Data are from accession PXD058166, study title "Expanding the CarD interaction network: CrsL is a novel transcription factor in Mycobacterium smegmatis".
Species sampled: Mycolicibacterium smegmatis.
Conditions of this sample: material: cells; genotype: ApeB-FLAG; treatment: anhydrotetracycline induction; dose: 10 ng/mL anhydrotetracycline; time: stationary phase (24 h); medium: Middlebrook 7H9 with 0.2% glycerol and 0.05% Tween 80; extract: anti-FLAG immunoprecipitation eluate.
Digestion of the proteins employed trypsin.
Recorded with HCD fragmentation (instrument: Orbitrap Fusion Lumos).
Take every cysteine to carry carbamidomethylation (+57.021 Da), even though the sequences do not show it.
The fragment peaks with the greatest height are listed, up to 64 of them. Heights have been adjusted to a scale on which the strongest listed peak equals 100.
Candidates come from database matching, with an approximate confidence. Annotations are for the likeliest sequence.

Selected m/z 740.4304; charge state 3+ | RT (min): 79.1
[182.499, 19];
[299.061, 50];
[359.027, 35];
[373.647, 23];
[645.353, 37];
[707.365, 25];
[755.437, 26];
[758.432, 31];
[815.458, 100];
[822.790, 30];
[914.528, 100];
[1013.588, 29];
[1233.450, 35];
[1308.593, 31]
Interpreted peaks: y(5) 645.353, y(6) +L 758.432, y(7) +G 815.458, y(8) +V 914.528, y(9) +V 1013.588
Candidates, best first:
  GGALNEIKPVNLVVGLIDELR (confidence 90%)
Elemental formula: C99H171N27O30
Matched intensity: 52%
Source protein: Acetyl-CoA acetyltransferase (MSMEG_5721, A0R466)
Residues: 20-40
Residues the ladder does not order: G1-L12, I17-R21